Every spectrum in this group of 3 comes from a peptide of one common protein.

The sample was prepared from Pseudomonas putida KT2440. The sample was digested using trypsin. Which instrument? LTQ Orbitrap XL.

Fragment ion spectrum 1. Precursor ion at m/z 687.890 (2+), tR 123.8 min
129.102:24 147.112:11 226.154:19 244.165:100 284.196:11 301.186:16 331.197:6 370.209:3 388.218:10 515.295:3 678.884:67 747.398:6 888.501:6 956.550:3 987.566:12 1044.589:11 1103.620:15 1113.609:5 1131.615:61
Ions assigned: {"129.10": "y1-H2O", "147.11": "y1", "226.15": "y2-H2O", "244.17": "y2", "331.20": "y3", "370.21": "y4-H2O", "388.22": "y4", "515.30": "b5", "678.88": "precursor-H2O++", "747.40": "y7", "888.50": "b8", "987.57": "b9", "1044.59": "b10", "1103.62": "a11", "1113.61": "b11-H2O", "1131.62": "b11"}
Peptide matches:
1. SASIRIPYVGSPK	0.99

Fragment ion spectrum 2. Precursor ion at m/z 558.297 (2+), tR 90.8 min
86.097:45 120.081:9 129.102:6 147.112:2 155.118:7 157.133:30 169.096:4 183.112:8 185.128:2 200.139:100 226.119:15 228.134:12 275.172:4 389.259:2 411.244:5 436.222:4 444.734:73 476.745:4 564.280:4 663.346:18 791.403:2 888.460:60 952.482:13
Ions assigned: {"86.10": "imm. L/I", "129.10": "y1-H2O", "147.11": "y1", "200.14": "a2", "226.12": "internal PQ", "228.13": "b2", "436.22": "b4-NH3", "444.73": "y8++", "564.28": "y5", "663.35": "y6", "791.40": "y7", "888.46": "y8"}
Peptide matches:
1. NIPQVC[Carbamidomethyl]GSLK	0.99

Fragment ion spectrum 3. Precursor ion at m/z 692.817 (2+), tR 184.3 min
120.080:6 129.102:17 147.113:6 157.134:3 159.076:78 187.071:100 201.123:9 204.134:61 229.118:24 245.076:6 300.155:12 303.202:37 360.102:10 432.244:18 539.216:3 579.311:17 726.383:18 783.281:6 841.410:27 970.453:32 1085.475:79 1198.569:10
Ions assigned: {"120.08": "imm. F", "129.10": "y1-H2O", "147.11": "y1", "159.08": "a2", "187.07": "b2", "201.12": "internal LD-CO", "204.13": "y2", "229.12": "internal LD", "245.08": "internal DE", "300.16": "b3", "303.20": "y3", "360.10": "internal DED", "432.24": "y4", "539.22": "internal EDFF", "579.31": "y5", "726.38": "y6", "841.41": "y7", "970.45": "y8", "1085.48": "y9", "1198.57": "y10"}
Peptide matches:
1. DALDEDFFEVGK	0.98

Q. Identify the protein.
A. Glutamine synthetase (glnA, Q88CY3).

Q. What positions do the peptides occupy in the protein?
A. DALDEDFFEVGK (36-47), SASIRIPYVGSPK (340-352), NIPQVCGSLK (406-415).

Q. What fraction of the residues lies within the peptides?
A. They cover 7% of the protein, 35 of its 468 residues.